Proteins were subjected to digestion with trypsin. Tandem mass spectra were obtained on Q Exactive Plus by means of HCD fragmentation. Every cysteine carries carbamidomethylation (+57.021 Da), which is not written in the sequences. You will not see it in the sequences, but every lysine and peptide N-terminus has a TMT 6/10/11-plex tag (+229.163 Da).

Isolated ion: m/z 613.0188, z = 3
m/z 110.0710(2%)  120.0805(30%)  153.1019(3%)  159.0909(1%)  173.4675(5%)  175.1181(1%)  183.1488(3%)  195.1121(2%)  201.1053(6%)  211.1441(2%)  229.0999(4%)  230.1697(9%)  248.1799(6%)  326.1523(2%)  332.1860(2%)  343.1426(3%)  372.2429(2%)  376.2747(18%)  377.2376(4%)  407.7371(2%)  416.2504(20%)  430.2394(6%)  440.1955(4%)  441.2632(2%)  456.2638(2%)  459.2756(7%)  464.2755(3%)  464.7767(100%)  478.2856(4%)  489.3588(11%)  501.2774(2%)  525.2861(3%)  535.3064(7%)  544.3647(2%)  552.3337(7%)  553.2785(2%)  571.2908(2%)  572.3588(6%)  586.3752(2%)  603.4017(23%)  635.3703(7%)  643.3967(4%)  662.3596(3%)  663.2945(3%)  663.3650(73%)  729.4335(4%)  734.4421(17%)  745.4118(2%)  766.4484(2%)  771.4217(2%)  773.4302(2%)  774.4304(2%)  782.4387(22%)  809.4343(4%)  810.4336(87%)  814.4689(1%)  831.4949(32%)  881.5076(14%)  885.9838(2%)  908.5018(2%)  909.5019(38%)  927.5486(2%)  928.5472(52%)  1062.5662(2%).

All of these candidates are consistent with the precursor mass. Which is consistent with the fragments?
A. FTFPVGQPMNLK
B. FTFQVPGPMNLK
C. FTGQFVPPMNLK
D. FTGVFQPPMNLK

C - FTGQFVPPMNLK.

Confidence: firm
What each peak is: y1 +K 376.2747 | y2 +L 489.3588 | y3 +N 603.4017 | y4 +M 734.4421 | y5 +P 831.4949 | y5^2+ 416.2504 | y6 +P 928.5472 | y6^2+ 464.7767 | b1 +F 377.2376 | b2 +T 478.2856 | b3 +G 535.3064 | b4 +Q 663.3650 | b5 +F 810.4336 | b6 +V 909.5019 | y3-17 586.3752 | y5-17 814.4689 | y5-17^2+ 407.7371 | y6-17^2+ 456.2638 | a4 635.3703 | a5 782.4387 | a6 881.5076 | internal PP 195.1121 | internal PM-28 201.1053 | internal PM 229.0999 | internal PPM 326.1523 | internal PMN 343.1426 | internal PPMN 440.1955 | internal PPMNL 553.2785 | F immonium 120.0805 | whole tag 230.1697